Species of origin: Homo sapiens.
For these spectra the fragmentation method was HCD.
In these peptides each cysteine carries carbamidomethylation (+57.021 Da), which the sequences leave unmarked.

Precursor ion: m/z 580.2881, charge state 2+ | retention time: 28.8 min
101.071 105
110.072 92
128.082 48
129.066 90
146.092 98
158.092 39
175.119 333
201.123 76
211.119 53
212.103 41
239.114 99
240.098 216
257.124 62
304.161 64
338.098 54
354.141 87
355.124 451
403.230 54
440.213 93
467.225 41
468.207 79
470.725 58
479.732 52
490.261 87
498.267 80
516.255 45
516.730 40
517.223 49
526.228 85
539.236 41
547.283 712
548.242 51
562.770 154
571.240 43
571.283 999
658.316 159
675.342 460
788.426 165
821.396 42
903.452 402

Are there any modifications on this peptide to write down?
None to report.

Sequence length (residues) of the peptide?
Peptide length = 10 residues.

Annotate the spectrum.
| m/z | ion |
|---|---|
| 571.283 | prec-H2O²⁺ |
| 547.283 | y_5 |
| 675.342 | y_6 |
| 355.124 | b_3-NH3 |
| 903.452 | y_8 |
| 175.119 | y_1 |
| 240.098 | b_2-NH3 |
| 788.426 | y_7 |
| 658.316 | y_6-NH3 |
| 101.071 | a_1 |
| 239.114 | b_2-H2O |
| 354.141 | b_3-H2O |
| 490.261 | y_4 |
| 468.207 | b_4-NH3 |
| 304.161 | y_2 |
| 257.124 | b_2 |
| 403.230 | y_3 |
| 516.255 | y_9²⁺ |
| 467.225 | b_4-H2O |
| 158.092 | y_1-NH3 |

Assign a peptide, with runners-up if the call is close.
QQDLQGSVER, near certain

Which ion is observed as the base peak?
The peak at m/z 571.283 is assigned to prec-H2O²⁺, which represents the whole peptide after loss of water.

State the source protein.
Sulfotransferase 2B1 (SULT2B1, O00204), residues 214 to 223.